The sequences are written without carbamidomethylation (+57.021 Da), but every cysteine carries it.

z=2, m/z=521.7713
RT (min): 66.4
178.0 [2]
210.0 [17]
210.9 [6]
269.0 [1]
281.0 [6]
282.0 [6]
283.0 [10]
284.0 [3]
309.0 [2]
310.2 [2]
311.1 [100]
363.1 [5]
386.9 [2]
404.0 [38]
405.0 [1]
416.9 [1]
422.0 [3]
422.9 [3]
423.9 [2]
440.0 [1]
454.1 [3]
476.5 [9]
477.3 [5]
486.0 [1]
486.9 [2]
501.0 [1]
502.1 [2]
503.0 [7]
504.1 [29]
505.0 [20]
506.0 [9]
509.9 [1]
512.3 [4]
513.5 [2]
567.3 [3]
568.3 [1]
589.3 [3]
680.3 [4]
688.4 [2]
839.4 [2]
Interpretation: [-17.0265]-QDGAVLLGMR
How sure: very likely, 90%
PTMs: cyclisation to pyroglutamate on the N-terminus
Theoretical neutral mass: 1041.5277 Da
Error: +0.3 ppm
Observed mass: 1041.528 Da
Annotation:
| m/z | ion |
|---|---|
| 210.0 | b2-NH3+ |
| 363.1 | y3+ |
| 454.1 | b5+ |
| 567.3 | b6+ |
| 568.3 | b6+ isotope |
| 589.3 | y5+ |
| 680.3 | b7+ |

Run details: Proteins were cut into peptides with trypsin. Peptide fragmentation: CID. MS2 resolution: low (0.5 m/z tolerance).